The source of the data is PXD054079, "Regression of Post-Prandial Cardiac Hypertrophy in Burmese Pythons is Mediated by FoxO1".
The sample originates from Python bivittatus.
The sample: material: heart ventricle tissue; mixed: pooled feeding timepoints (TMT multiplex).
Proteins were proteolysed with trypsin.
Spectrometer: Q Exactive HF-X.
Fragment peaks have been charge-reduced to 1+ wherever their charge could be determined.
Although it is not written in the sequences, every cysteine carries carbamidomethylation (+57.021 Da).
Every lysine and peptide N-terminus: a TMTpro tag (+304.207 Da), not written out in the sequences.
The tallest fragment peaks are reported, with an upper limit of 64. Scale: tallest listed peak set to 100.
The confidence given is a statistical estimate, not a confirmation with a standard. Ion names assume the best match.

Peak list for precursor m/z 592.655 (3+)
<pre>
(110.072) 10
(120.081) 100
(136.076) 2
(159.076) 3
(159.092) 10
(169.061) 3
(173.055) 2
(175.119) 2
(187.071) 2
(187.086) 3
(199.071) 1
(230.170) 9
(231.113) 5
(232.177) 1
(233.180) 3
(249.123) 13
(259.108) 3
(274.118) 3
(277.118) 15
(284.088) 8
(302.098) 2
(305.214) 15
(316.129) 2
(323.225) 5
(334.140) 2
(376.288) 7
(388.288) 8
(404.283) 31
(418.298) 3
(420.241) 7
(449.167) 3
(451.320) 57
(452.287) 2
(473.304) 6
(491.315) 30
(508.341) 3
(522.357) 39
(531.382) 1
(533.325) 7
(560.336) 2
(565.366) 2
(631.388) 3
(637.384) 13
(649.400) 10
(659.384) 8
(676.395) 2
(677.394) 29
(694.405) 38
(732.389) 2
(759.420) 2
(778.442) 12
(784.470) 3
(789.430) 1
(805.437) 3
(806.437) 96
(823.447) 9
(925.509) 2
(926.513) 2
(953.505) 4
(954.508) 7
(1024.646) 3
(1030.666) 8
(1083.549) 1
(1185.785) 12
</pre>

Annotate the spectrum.
451.320 [y1 +K]; 522.357 [y2 +A]; 637.384 [y3 +D]; 694.405 [y4 +G]; 823.447 [y5 +E]; 404.283 [b1 +V]; 491.315 [b2 +S]; 677.394 [b3 +W]; 806.437 [b4 +E]; 953.505 [b5 +F]; 676.395 [y4-H2O]; 805.437 [y5-H2O]; 473.304 [b2-H2O]; 659.384 [b3-H2O]; 376.288 [a1]; 649.400 [a3]; 778.442 [a4]; 925.509 [a5]; 159.076 [int. EG-CO]; 169.061 [int. EG-H2O]; 173.055 [int. GD]; 187.071 [int. EG]; 249.123 [int. EF-CO]; 259.108 [int. EF-H2O]; 274.118 [int. SW]; 277.118 [int. EF]; 284.088 [int. EGD-H2O]; 302.098 [int. EGD]; 316.129 [int. WE]; 334.140 [int. FEG]; 449.167 [int. FEGD]; 120.081 [imm. F]; 159.092 [imm. W]; 305.214 [intact tag]

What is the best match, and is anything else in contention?
VSWEFEGDAK (confident)

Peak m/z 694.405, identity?
The ion y4 accounts for m/z 694.405: the last 4 residues (GDAK), charge 1+.

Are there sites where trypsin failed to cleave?
No, none.

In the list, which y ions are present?
y1, y2, y3, y4 and y5.

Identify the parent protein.
Titin (TTN, A0A9F5I8Y1), residues 15138 to 15147.